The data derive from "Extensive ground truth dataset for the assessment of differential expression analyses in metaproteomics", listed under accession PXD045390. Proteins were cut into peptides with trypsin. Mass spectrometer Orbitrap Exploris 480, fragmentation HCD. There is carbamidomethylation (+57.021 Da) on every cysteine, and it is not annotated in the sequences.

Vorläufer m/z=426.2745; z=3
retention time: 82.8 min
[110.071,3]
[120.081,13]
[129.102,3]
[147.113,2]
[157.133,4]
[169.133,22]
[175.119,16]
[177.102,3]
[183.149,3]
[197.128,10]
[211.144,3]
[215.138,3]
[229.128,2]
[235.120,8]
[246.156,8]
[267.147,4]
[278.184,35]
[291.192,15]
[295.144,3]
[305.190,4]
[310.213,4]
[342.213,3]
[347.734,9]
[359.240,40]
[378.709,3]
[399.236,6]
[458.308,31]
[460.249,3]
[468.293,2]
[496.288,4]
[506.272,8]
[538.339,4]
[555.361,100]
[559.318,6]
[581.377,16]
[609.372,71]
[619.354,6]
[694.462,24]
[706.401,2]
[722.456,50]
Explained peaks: 169.133 -> int. PV-CO, 175.119 -> y1+, 183.149 -> int. PL-CO, 197.128 -> int. PV, 211.144 -> int. PL, 215.138 -> a2+, 229.128 -> y2-NH3+, 246.156 -> y2+, 278.184 -> y5++, 305.190 -> b5++, 310.213 -> int. LPV, 342.213 -> y3-NH3+, 359.240 -> y3+, 399.236 -> b3+, 458.308 -> y4+, 468.293 -> a4+, 496.288 -> b4+, 538.339 -> y5-NH3+, 555.361 -> y5+, 581.377 -> a5+, 609.372 -> b5+, 694.462 -> a6+, 722.456 -> b6+
Putative peptide: LERPLLPVLAR
Conf.: 99%
Chemical formula: C59H105N17O14
Error: -0.8 ppm
Cleavages seen: 8 of 10
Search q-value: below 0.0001
Observed mass: 1275.802 Da
Residues the ladder does not order: L1-R3